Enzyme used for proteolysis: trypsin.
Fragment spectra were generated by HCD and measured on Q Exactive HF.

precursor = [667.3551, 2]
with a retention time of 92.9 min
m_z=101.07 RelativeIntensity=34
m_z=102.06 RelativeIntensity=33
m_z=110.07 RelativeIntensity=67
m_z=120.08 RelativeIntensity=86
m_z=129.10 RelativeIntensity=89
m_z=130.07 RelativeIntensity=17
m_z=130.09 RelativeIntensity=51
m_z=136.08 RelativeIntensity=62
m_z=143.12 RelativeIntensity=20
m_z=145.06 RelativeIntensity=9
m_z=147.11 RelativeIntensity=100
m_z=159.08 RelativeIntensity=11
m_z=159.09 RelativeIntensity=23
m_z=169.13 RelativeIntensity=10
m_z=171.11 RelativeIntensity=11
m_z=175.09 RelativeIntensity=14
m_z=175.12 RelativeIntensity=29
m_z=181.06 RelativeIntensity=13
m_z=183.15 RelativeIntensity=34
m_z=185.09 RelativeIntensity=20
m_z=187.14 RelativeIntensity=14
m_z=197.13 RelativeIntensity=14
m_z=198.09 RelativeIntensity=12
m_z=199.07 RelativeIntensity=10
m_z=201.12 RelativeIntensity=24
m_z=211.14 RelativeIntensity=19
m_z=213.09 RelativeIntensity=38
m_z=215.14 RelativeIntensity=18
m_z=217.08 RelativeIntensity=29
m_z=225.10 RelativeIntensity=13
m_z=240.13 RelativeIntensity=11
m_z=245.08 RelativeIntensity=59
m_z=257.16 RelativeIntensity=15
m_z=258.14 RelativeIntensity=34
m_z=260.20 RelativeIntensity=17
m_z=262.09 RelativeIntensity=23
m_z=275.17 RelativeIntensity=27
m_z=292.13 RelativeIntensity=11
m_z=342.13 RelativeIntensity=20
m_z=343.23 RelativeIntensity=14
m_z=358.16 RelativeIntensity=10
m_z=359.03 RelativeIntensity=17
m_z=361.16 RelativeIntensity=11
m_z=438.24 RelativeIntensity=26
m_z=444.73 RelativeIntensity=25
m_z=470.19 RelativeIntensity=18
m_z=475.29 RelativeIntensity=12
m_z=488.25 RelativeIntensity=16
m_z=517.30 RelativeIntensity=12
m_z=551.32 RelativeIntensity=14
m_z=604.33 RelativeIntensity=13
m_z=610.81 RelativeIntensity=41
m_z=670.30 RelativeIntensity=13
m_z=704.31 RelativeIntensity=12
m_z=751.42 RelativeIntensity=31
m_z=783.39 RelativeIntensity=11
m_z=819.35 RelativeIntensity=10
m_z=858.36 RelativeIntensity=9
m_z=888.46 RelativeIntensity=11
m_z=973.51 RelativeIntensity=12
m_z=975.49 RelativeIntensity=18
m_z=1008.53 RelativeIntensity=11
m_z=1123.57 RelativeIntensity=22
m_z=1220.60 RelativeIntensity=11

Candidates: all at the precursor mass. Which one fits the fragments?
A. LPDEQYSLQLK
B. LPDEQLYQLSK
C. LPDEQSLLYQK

Best fit: C

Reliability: 0.99
Labelled peaks: 101.07 -> Imm-Q, 102.06 -> Imm-E, 129.10 -> y1-18, 130.09 -> y1-17, 136.08 -> Imm-Y, 147.11 -> y1, 183.15 -> a2, 211.14 -> b2, 257.16 -> y2-18, 258.14 -> y2-17, 275.17 -> y2, 342.13 -> internal-PDE, 438.24 -> y3, 470.19 -> internal-PDEQ, 551.32 -> y4, 610.81 -> y10^2, 670.30 -> b6, 751.42 -> y6, 783.39 -> b7, 1008.53 -> y8, 1123.57 -> y9, 1220.60 -> y10
Likely co-fragmented peptide: DELSHFESQLK (2+), giving 245.08 -> b2, 260.20 -> y2, 358.16 -> b3, 475.29 -> y4, 604.33 -> y5, 858.36 -> b7, 888.46 -> y7, 975.49 -> y8